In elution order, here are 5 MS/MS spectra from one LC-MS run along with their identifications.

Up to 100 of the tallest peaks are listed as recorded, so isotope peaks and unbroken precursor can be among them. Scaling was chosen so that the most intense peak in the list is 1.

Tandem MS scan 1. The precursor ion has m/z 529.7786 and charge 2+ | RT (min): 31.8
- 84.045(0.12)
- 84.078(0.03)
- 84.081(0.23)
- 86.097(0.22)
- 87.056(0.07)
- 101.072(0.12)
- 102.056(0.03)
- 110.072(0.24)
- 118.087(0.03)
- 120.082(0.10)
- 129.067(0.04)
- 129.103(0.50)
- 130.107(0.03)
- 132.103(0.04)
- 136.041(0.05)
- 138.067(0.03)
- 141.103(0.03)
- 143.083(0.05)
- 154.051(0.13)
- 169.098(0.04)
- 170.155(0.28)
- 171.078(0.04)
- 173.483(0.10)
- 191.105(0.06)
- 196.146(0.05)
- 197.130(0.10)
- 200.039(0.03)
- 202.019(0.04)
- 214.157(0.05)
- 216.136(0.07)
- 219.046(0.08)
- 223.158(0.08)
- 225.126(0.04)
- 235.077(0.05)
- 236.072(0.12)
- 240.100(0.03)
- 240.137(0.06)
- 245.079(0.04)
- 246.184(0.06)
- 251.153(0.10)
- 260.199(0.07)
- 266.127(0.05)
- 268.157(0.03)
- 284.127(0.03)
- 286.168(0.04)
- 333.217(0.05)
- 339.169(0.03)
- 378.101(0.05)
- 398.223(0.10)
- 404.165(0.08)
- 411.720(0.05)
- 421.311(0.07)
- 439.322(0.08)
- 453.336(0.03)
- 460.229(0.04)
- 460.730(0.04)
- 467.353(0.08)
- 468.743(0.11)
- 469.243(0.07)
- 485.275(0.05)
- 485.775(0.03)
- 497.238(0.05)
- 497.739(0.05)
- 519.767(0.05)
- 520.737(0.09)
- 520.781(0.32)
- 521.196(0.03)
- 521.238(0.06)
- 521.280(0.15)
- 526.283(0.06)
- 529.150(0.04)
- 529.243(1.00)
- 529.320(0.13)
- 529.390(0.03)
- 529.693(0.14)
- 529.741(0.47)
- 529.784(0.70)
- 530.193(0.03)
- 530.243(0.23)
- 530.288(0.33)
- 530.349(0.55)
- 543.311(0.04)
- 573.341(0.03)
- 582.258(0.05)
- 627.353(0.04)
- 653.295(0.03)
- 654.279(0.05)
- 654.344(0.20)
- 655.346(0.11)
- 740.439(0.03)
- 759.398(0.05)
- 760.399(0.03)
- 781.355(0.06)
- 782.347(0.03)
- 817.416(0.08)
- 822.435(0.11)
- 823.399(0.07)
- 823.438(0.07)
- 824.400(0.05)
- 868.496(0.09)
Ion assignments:
132.103: y1 +I
260.199: y2 +K
573.341: y5 +NAQ
817.416: y7 +DE
225.126: b2-NH3
339.169: b3-H2O
582.258: b5-H2O
653.295: b6-H2O
654.279: b6-NH3
781.355: b7-H2O
782.347: b7-NH3
101.072: a1
214.157: a2
520.781: prec-H2O 2+
529.784: prec 2+
84.045: Imm-E-H2O
84.081: Imm-K-NH3
86.097: Imm-L/I
87.056: Imm-N
102.056: Imm-E
521.280: prec-H2O 2+ isotope
530.288: prec 2+ isotope
First choice: QLDENAQKI (prob. 99%)
Share of listed intensity explained: 27% | Bond coverage: 4 of 8 | Protein match: Disks large homolog 5 (DLG5, Q8TDM6) | Species: Homo sapiens | Measured neutral mass: 1057.543 Da

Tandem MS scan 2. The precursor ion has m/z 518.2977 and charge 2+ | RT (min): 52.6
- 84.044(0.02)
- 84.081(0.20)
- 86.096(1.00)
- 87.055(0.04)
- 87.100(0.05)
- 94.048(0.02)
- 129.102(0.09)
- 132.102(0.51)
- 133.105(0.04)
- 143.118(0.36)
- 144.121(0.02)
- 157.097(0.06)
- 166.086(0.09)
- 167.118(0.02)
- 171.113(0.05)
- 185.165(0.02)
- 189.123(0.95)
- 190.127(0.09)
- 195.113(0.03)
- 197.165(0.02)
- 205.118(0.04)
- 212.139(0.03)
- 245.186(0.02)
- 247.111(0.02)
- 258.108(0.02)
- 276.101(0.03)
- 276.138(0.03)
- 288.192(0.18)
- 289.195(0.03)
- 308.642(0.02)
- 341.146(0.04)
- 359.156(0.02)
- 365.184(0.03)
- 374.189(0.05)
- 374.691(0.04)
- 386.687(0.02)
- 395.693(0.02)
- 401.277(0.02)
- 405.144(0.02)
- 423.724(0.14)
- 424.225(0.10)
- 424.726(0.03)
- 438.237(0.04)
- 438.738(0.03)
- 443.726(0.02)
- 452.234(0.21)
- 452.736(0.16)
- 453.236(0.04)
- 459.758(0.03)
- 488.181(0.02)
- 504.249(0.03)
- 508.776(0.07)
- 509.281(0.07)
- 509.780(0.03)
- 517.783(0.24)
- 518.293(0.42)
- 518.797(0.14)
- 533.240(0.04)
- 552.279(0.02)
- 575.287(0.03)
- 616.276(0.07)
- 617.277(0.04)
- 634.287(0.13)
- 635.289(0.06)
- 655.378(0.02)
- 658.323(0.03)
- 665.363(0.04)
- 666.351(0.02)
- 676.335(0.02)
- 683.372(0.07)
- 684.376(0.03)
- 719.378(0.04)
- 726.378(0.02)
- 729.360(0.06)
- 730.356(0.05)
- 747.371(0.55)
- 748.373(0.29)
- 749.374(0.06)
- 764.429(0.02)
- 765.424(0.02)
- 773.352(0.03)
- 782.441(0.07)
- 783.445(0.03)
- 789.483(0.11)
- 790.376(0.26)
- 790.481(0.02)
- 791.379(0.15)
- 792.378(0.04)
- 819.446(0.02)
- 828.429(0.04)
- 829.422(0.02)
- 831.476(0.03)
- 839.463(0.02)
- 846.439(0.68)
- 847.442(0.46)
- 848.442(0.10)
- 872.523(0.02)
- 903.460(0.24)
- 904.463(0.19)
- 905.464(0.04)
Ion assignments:
205.118: y2 +SV
789.483: y7
247.111: b2 +VM(ox)
831.476: b7
459.758: b8 2+ +S
872.523: y8-CH4SO
518.293: prec 2+
86.096: Imm-L/I
87.100: Imm-L/I isotope
518.797: prec 2+ isotope
790.481: y7 isotope
First choice: VM(ox)TTRILSV (prob. 95%)
Share of listed intensity explained: 18% | Bond coverage: 3 of 8 | Protein match: Protein Lines homolog 1 (LINS1, Q8NG48) | Species: Homo sapiens | Measured neutral mass: 1034.581 Da
Probable second peptide in the scan: KM(ox)QETLVGL (2+), giving y1 132.102, y2 189.123, b2 276.138, y3 288.192, y4 401.277, b4 533.240, b5 634.287, b6 747.371, b7 846.439, b8 903.460

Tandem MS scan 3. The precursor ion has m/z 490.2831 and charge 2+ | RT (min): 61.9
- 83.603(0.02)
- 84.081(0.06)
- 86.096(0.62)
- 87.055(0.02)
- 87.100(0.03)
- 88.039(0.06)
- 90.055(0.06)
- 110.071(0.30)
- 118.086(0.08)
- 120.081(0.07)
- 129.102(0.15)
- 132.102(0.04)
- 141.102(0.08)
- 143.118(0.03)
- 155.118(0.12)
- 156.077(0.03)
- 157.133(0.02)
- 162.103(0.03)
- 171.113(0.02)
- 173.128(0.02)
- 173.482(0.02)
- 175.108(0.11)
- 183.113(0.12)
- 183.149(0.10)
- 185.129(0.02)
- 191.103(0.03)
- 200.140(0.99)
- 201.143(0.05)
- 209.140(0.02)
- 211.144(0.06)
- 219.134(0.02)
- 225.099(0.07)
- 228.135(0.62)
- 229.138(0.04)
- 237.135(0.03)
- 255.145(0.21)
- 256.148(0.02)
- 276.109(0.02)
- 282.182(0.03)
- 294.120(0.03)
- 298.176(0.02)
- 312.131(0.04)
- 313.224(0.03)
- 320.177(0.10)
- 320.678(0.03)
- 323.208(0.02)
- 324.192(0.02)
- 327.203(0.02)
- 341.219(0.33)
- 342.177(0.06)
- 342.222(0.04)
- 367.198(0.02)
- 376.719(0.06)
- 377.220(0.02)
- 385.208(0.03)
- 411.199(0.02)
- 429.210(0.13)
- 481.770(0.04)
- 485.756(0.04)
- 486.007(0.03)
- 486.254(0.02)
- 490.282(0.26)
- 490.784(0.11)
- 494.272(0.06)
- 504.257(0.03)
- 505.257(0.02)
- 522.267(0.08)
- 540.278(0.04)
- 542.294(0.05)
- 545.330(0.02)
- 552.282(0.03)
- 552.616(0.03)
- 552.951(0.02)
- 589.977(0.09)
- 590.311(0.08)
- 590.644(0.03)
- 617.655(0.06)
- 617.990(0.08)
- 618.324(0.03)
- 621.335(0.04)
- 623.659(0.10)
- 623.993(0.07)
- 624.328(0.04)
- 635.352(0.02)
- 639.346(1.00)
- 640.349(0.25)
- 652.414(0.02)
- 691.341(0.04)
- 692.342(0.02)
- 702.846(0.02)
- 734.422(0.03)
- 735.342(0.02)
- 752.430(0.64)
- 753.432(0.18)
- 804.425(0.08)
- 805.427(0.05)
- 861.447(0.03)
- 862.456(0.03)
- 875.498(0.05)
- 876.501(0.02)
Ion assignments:
118.086: y1 +V
255.145: y2 +H
342.177: y3 +S
429.210: y4 +S
542.294: y5 +I
639.346: y6 +P
320.177: y6 2+
752.430: y7 +L
376.719: y7 2+
228.135: b2 +NI
341.219: b3 +L
237.135: y2-H2O
411.199: y4-H2O
621.335: y6-H2O
734.422: y7-H2O
323.208: b3-H2O
324.192: b3-NH3
87.055: a1
200.140: a2
313.224: a3
481.770: prec-NH3 2+
490.282: prec 2+
183.149: LP-CO internal
211.144: LP internal
225.099: SH internal
294.120: SSH-H2O internal
298.176: PIS internal
312.131: SSH internal
385.208: PISS internal
522.267: PISSH internal
86.096: Imm-L/I
110.071: Imm-H
87.100: Imm-L/I isotope
201.143: a2 isotope
229.138: b2 isotope
256.148: y2 isotope
320.678: y6 2+ isotope
342.222: b3 isotope
377.220: y7 2+ isotope
490.784: prec 2+ isotope
640.349: y6 isotope
753.432: y7 isotope
First choice: NILPISSHV (prob. 99%)
Share of listed intensity explained: 73% | Bond coverage: 7 of 8 | Protein match: RNA cytidine acetyltransferase (NAT10, Q9H0A0) | Species: Homo sapiens | Measured neutral mass: 978.552 Da

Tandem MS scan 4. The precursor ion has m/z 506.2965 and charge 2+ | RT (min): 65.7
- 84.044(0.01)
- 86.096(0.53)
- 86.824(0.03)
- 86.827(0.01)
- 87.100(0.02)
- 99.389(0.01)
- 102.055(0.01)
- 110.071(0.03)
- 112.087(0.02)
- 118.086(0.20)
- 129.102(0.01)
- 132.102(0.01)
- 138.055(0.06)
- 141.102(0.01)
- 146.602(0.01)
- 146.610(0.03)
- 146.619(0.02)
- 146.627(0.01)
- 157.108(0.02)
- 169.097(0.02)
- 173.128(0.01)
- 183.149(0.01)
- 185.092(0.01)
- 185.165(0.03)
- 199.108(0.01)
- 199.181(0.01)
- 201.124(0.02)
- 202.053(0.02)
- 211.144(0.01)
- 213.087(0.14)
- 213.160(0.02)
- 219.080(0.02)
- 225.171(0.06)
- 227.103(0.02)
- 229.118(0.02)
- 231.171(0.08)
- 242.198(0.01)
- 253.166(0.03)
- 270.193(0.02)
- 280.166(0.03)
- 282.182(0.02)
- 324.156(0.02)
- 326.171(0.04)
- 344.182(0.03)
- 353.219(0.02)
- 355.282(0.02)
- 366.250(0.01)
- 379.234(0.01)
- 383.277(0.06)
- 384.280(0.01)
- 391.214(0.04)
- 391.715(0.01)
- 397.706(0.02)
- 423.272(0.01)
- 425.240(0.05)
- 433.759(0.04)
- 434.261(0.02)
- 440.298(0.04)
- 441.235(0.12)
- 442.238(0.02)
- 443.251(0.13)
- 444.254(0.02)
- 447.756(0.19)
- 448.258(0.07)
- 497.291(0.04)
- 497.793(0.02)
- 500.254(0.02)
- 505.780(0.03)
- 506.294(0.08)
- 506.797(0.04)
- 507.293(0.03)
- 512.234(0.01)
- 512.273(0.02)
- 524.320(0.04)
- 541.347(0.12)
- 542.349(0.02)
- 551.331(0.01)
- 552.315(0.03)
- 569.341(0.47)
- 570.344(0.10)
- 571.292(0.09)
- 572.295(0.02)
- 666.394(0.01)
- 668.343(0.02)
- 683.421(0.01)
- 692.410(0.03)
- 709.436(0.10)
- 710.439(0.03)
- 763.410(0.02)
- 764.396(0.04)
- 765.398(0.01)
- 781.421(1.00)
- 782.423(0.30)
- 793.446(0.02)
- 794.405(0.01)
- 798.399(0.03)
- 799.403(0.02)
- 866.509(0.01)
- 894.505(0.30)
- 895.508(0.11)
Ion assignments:
118.086: y1 +V
231.171: y2 +L
443.251: y4 +PD
270.193: b2 +RL
383.277: b3 +I
440.298: b4 +G
569.341: b5 +E
666.394: b6 +P
781.421: b7 +D
391.214: b7 2+
894.505: b8 +L
447.756: b8 2+
213.160: y2-H2O
425.240: y4-H2O
253.166: b2-NH3
366.250: b3-NH3
423.272: b4-NH3
551.331: b5-H2O
552.315: b5-NH3
763.410: b7-H2O
764.396: b7-NH3
242.198: a2
355.282: a3
541.347: a5
866.509: a8
497.291: prec-H2O 2+
506.294: prec 2+
185.092: PD-CO internal
199.108: EP-CO internal
201.124: DL-CO internal
213.087: PD internal
227.103: EP internal
229.118: DL internal
326.171: PDL internal
84.044: Imm-E-H2O
86.096: Imm-L/I
102.055: Imm-E
112.087: Imm-R-NH3
87.100: Imm-L/I isotope
384.280: b3 isotope
391.715: b7 2+ isotope
444.254: y4 isotope
448.258: b8 2+ isotope
497.793: prec-H2O 2+ isotope
506.797: prec 2+ isotope
542.349: a5 isotope
570.344: b5 isotope
782.423: b7 isotope
895.508: b8 isotope
First choice: RLIGEPDLV (prob. 99%)
Share of listed intensity explained: 78% | Bond coverage: 7 of 8 | Protein match: RecQ-mediated genome instability protein 1 (RMI1, Q9H9A7) | Species: Homo sapiens | Measured neutral mass: 1010.578 Da
Probable second peptide in the scan: AM(ox)PALAPPEV (2+), giving b2 219.080, y3 344.182, y4 441.235, b5 500.254, y5 512.273, b6 571.292, b7 668.343, b8 765.398, y8 793.446

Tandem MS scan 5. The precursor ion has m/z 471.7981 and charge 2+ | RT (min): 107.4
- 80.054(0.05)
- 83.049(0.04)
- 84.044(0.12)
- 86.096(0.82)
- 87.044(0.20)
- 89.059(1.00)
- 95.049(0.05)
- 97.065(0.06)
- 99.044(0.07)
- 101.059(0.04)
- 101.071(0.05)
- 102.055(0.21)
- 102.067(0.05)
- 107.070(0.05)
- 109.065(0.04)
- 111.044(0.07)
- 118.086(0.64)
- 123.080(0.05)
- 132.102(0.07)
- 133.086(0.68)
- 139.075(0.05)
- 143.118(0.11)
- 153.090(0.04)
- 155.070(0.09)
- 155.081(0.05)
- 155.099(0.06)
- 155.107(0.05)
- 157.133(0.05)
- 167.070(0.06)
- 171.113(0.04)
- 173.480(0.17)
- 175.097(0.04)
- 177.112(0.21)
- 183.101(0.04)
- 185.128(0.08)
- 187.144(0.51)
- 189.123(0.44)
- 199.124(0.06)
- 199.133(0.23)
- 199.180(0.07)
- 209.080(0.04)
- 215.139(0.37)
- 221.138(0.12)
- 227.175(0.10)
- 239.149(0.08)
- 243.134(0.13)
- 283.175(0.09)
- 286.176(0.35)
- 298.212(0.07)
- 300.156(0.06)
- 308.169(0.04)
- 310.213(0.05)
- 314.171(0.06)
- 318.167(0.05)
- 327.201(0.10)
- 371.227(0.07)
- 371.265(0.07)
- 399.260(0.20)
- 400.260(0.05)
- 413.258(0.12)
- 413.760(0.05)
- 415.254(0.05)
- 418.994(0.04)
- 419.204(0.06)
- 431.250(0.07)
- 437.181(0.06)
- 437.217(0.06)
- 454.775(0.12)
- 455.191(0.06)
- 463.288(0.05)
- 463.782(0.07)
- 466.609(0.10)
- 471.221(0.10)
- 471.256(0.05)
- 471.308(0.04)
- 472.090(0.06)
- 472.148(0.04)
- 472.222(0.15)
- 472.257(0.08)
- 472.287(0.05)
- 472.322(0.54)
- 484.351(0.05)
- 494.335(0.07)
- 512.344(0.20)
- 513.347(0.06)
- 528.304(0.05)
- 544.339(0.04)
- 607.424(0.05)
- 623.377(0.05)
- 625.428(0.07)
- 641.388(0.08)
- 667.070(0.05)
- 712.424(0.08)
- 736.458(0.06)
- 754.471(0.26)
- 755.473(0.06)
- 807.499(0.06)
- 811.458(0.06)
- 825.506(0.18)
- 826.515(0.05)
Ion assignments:
118.086: y1 +V
189.123: y2 +A
318.167: y3 +E
431.250: y4 +L
544.339: y5 +I
215.139: b2 +TL
286.176: b3 +A
399.260: b4 +I
512.344: b5 +I
625.428: b6 +L
754.471: b7 +E
825.506: b8 +A
171.113: y2-H2O
300.156: y3-H2O
494.335: b5-H2O
736.458: b7-H2O
807.499: b8-H2O
187.144: a2
371.265: a4
484.351: a5
463.288: prec-NH3 2+
298.212: LAI internal
314.171: LEA internal
84.044: Imm-E-H2O
86.096: Imm-L/I
102.055: Imm-E
400.260: b4 isotope
513.347: b5 isotope
755.473: b7 isotope
826.515: b8 isotope
First choice: TLAIILEAV (prob. 99%)
Share of listed intensity explained: 43% | Bond coverage: 7 of 8 | Protein match: Neutral amino acid transporter B(0) (SLC1A5, Q15758) | Species: Homo sapiens | Measured neutral mass: 941.582 Da

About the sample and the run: The biological source of the sample is Homo sapiens. Recorded for this sample: run type: fraction series; strain: SK-N-MC expressing HLA-A*02:01; material: cells; health: Ewing sarcoma; treatment: interferon gamma; dose: 100 IU/mL; time: 24 h; extract: HLA class I peptides (bb7.2 immunoprecipitation); fraction: 1. Protease: none. The peptide ions were fragmented by HCD; the mass spectrometer was Orbitrap Fusion.